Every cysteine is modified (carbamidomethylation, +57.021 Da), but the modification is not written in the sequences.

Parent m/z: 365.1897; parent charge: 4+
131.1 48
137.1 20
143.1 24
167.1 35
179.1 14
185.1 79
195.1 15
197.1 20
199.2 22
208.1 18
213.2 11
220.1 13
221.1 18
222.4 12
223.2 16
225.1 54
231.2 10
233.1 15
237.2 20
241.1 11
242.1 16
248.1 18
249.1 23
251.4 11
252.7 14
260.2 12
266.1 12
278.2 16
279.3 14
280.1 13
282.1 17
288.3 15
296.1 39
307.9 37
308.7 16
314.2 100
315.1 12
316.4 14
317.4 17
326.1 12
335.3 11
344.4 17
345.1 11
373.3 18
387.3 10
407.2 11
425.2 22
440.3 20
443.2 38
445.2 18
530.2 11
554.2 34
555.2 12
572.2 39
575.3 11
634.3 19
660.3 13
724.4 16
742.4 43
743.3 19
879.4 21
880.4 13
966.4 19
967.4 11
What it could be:
1. ILQHSHGIEEER[+10.0083], near certain, 99%
Chemical formula: C55[13C]6H98N16[15N]4O21; Mass error: -0.1 ppm; Explained intensity: 40%; Taxon: Homo sapiens; Residues the ladder does not order: I1-H4
Interpreted peaks: [(167.1, "y1-18"), (185.1, "y1"), (199.2, "a2"), (296.1, "b8^3 or y2-18"), (314.2, "y2"), (387.3, "b7^2"), (440.3, "y7^2"), (443.2, "y3"), (554.2, "y4-18"), (572.2, "y4"), (742.4, "y6"), (743.3, "y6+i"), (879.4, "y7"), (880.4, "y7+i"), (966.4, "y8"), (967.4, "y8+i")]

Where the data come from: Origin (species): Homo sapiens. Measurements were performed with Orbitrap Fusion as the instrument. The fragment scans are low resolution (about ±0.5 m/z).